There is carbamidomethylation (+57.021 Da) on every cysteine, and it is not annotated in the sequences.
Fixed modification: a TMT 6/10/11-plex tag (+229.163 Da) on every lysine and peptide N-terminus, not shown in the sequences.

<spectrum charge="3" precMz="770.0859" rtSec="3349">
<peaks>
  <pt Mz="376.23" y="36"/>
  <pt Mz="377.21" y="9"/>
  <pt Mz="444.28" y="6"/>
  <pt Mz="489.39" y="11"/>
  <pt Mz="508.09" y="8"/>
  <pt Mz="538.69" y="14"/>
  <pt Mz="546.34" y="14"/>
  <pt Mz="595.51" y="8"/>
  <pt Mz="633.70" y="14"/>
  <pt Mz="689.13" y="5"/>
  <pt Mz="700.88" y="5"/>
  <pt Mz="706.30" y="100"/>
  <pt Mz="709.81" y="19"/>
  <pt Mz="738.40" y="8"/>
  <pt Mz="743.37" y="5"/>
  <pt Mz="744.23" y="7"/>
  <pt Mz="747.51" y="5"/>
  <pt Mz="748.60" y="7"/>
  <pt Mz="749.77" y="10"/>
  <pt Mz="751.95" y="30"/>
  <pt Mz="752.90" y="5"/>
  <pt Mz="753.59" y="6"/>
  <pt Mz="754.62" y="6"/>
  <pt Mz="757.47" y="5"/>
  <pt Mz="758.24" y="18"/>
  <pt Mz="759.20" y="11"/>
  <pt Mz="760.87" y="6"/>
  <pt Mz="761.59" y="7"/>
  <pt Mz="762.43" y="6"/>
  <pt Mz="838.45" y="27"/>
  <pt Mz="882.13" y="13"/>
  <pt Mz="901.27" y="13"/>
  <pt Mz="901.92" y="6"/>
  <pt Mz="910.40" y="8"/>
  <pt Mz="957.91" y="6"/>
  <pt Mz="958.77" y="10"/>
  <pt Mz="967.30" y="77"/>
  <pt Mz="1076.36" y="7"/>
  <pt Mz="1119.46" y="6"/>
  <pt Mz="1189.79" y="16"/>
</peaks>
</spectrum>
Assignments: 376.23 is y(1), 377.21 is y(1) isotope, 489.39 is y(2) or b(3), 538.69 is b(10)++, 546.34 is y(3), 595.51 is b(11)++, 633.70 is y(4), 709.81 is b(13)++ or y(12)++, 838.45 is b(15)++, 882.13 is b(16)++, 910.40 is b(17)++ or y(16)++, 967.30 is b(18)++, 1119.46 is y(8), 1189.79 is b(11)
Best match: SATSLSN(+0.98)GGAIQTQESGIK
Chance of being right: 85%
Formula: C91[13C]8H168N24[15N]2O36; Monoisotopic mass: 2307.2324 Da; Precursor mass error: +1.5 ppm; Matched intensity: 47%; Source protein: Voltage-dependent N-type calcium channel subunit alpha-1B (Cacna1b, O55017); Residues: 1907-1925; Precursor neutral mass: 2307.236 Da; Order taken from the database: S1-A10, Q12-E15, G17-I18

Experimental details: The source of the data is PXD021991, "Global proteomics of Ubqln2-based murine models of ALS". The study's record names Homo sapiens and Mus musculus. Sample details: material: hippocampus; tmt channels: Ubqln2 knockout and wild type littermates mixed; method: TMT10-plex SPS-MS3, Orbitrap Fusion; fraction: 1. Digestion was done with trypsin. Fragment ions were generated by CID. Fragment masses are of low resolution, good to about 0.5 m/z.